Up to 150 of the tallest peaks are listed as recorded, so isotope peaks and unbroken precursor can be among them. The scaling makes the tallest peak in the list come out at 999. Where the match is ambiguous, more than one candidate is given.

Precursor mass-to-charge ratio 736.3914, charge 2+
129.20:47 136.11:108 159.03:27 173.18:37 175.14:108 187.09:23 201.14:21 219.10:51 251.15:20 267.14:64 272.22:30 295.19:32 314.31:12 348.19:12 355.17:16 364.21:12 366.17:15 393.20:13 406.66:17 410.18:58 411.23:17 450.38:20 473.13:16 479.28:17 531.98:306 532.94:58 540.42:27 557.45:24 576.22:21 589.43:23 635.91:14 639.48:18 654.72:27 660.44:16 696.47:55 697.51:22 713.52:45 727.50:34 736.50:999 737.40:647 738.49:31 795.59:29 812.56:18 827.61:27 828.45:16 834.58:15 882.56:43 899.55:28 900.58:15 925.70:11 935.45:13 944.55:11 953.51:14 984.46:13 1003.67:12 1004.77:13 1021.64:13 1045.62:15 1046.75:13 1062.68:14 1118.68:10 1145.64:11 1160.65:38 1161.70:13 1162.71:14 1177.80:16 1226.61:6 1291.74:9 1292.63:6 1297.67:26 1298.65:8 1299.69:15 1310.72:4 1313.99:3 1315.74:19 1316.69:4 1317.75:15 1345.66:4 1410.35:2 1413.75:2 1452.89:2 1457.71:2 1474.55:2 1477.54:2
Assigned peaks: 175.14 -> y(1), 557.45 -> y(4), 713.52 -> y(6), 812.56 -> y(7), 899.55 -> y(8), 450.38 -> y(8)^2, 1062.68 -> y(9), 531.98 -> y(9)^2, 1177.80 -> y(10), 589.43 -> y(10)^2, 654.72 -> y(11)^2, 295.19 -> b(2), 410.18 -> b(3), 1297.67 -> b(11), 314.31 -> y(2)-NH3, 540.42 -> y(4)-NH3, 639.48 -> y(5)-NH3, 696.47 -> y(6)-NH3, 795.59 -> y(7)-NH3, 882.56 -> y(8)-NH3, 1045.62 -> y(9)-NH3, 1160.65 -> y(10)-NH3, 1291.74 -> y(11)-NH3, 267.14 -> a(2), 727.50 -> parent-H2O^2, 411.23 -> b(3)+i, 697.51 -> y(6)-NH3+i, 900.58 -> y(8)+i, 1161.70 -> y(10)-NH3+i, 1292.63 -> y(11)-NH3+i, 1298.65 -> b(11)+i
Plausible peptides:
1. YMDYSVGVLLRR: 99%
Elemental formula: C66H106N18O18S; Monoisotopic mass: 1470.7653 Da; Matched intensity: 31%; Bond coverage: 8 of 11; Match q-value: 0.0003; Source protein: Glutamate receptor ionotropic, delta-2 (Grid2, Q61625); Organism: Mus musculus; Measured neutral mass: 1470.768 Da; Residues the ladder does not order: G7-V8, L9-R11

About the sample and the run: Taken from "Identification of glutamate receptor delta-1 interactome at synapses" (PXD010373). Source organism: Mus musculus. Conditions of this sample: strain: Swiss; material: brain synaptic membrane fraction; time: postnatal day 15; extract: immunoprecipitation, on-bead tryptic digest. Peptides were generated by digestion with trypsin. Mass spectrometer Orbitrap Fusion Lumos, fragmentation HCD. Expect fragment mass errors of up to 0.5 m/z.